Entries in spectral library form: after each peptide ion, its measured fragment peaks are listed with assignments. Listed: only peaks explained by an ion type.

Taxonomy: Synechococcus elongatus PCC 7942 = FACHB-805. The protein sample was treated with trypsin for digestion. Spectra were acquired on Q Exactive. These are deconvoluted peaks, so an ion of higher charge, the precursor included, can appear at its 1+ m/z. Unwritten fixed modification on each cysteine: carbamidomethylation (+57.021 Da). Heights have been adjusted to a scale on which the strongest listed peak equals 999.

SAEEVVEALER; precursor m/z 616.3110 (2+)
131.082 ... 467 a2
159.076 ... 600 b2
173.091 ... 28 int(AE-CO)
175.119 ... 161 y1
201.087 ... 67 int(AE)
201.124 ... 38 int(EV-CO)
229.118 ... 71 int(EV)
231.098 ... 35 int(EE-CO)
241.082 ... 70 int(EE-H2O)
259.092 ... 253 int(EE)
270.108 ... 27 b3-H2O
288.119 ... 236 b3
304.162 ... 71 y2
330.128 ... 45 int(AEE)
340.153 ... 94 int(EEV-H2O)
358.161 ... 85 int(EEV)
389.168 ... 26 a4
399.150 ... 46 b4-H2O
417.162 ... 284 b4
417.246 ... 77 y3
488.286 ... 264 y4
498.220 ... 30 b5-H2O
516.231 ... 81 b5
716.394 ... 999 y6
815.462 ... 485 y7
944.499 ... 402 y8
1073.558 ... 92 y9
Match confidence: firm, 99%